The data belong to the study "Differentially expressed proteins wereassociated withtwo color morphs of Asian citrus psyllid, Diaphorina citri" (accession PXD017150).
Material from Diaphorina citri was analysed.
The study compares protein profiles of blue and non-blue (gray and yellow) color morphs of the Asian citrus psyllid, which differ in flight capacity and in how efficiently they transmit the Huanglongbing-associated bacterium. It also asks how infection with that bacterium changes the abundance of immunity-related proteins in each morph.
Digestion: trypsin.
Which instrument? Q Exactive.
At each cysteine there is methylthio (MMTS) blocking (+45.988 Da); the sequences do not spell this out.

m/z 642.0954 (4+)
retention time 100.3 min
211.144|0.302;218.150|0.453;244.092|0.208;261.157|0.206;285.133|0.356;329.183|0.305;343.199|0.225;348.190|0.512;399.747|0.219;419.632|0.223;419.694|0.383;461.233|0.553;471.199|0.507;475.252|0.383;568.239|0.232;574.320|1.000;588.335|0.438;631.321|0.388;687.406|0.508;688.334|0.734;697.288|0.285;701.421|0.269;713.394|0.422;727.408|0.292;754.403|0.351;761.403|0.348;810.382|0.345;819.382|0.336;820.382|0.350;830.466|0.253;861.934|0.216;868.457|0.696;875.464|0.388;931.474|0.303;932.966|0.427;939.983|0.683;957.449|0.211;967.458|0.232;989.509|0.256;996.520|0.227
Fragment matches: 218.150 y2 +AK, 461.233 y4 +NE, 574.320 y5 +L, 687.406 y6 +L, 830.466 y7 +E[Methyl], 713.394 b6, 754.403 b13²⁺, 868.457 b15²⁺ +LD, 939.983 b16²⁺ +E[Methyl], 996.520 b17²⁺ +L, 329.183 y3-H2O, 861.934 y15-NH3²⁺, 348.190 b6-H2O²⁺, 931.474 b16-NH3²⁺, 244.092 NE internal, 343.199 LQT internal
First choice: RKLEGELQTLHSDLDE[Methyl]LLNEAK [10%]; alternatively RKLEGELQTLHSD[Methyl]LDELLNEAK [5%]; alternatively RKLEGE[Methyl]LQTLHSDLDELLNEAK [5%]; alternatively RKLE[Methyl]GELQTLHSDLDELLNEAK [5%]
The peaks do not settle the modification site.